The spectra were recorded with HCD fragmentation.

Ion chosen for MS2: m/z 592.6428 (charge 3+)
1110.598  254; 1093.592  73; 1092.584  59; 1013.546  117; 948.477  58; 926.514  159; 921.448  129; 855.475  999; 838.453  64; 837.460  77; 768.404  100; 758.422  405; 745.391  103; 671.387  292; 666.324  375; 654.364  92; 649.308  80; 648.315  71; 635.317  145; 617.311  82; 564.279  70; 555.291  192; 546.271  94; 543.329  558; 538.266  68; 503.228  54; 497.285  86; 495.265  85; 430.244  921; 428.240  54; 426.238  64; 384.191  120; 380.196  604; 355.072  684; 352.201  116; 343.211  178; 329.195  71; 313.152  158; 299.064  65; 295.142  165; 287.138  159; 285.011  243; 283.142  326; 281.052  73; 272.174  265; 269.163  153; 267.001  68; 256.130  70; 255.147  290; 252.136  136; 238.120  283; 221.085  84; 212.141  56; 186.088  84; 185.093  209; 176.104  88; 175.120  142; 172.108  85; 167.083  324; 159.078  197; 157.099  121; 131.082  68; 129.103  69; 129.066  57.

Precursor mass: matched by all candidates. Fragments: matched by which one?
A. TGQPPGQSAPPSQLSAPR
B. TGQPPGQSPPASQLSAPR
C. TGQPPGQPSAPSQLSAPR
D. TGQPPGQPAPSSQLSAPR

C

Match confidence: very high
Fragment assignments:
a2	131.08
internal PS-CO	157.10
b2	159.08
internal PS-H2O	167.08
y3²⁺	172.11
y1	175.12
internal PS	185.09
internal GQ	186.09
internal PSA-H2O	238.12
internal PPG	252.14
y2-NH3	255.15
internal PSA	256.13
y2	272.17
internal GQP	283.14
b3	287.14
internal QPS-H2O	295.14
internal QPS	313.15
y3	343.21
internal GQPP	380.20
b4	384.19
internal PSQL	426.24
y8²⁺	428.24
y4	430.24
b6	538.27
y5	543.33
internal PPGQPS	564.28
b7-H2O	648.32
y6-NH3	654.36
b7	666.32
y6	671.39
y15²⁺	745.39
y7	758.42
y8-H2O	837.46
y8-NH3	838.45
y8	855.48
b10	921.45
y9	926.51
y10	1013.55
y11-H2O	1092.58
y11-H2O iso1	1093.59
y11	1110.60